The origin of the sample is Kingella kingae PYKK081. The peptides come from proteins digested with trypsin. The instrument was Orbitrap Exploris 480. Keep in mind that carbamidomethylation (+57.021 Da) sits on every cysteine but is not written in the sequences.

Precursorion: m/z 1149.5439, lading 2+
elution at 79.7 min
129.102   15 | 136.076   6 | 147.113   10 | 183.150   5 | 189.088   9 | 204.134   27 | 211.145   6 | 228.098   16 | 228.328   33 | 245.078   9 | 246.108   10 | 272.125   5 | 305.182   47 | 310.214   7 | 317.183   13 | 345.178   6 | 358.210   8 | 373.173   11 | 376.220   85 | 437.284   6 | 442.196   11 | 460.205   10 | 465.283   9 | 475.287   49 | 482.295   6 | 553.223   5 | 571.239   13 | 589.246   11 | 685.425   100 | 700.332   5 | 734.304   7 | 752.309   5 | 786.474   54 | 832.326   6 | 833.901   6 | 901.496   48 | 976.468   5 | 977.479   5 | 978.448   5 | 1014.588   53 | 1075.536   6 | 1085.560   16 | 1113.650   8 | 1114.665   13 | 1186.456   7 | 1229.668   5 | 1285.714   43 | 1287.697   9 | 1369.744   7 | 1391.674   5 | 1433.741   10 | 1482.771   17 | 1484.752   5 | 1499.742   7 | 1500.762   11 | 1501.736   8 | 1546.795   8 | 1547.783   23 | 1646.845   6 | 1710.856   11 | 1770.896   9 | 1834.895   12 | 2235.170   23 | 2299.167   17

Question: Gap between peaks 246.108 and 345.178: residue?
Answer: The interval measures 99.070 and matches valine (V), residue mass 99.068.

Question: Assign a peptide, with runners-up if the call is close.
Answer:
* STGVDEYNM[Oxidation]GDVLDTPIVATGK, 0.99

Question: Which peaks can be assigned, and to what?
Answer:
685.425,y7
376.220,y4
786.474,y8
1014.588,y10
475.287,y5
901.496,y9
305.182,y3
1285.714,y13
204.134,y2
228.098,b3-H2O
129.102,y1-H2O
317.183,a4
571.239,b6-H2O
442.196,b5-H2O
589.246,b6
373.173,internal-TGVD
246.108,b3
147.113,y1
460.205,b5
245.078,internal-DE
189.088,b2
1113.650,y11
358.210,y4-H2O
1546.795,y15
734.304,b7-H2O
310.214,internal-PIV
345.178,b4
136.076,imm. Y
482.295,internal-PIVAT
211.145,internal-PI
272.125,internal-GVD
183.150,internal-PI-CO
752.309,b7

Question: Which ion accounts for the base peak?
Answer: Peak at m/z 685.425, assigned y7: the last 7 residues (PIVATGK), charge 1+.